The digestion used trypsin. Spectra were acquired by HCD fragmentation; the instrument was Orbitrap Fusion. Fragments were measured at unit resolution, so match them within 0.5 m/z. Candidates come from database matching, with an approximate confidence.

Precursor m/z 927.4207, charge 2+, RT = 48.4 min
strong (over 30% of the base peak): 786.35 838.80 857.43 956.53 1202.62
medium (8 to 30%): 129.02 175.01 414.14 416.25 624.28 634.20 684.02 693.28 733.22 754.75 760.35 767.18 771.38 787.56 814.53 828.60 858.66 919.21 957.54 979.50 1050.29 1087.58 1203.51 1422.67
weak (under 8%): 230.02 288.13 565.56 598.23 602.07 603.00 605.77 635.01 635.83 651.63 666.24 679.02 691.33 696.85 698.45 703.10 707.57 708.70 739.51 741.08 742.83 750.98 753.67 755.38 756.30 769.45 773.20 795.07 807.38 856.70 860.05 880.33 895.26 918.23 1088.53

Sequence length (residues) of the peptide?
Length: 19 residues.

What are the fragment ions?
129.02 b2 | 175.01 y1 | 230.02 b3 | 288.13 y2 | 414.14 b5-H2O | 416.25 y4 | 624.28 a7 | 634.20 b7-H2O | 760.35 y15-H2O++ | 767.18 b8 | 786.35 y8 | 857.43 y9 | 880.33 b9-H2O | 919.21 precursor-NH3++ | 956.53 y10 | 957.54 y10 13C | 979.50 b10-H2O | 1087.58 y11 | 1088.53 y11 13C | 1202.62 y12 | 1203.51 y12 13C | 1422.67 y14

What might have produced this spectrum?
{"GATSDGYDMVAPSGEGAIR": "99%"}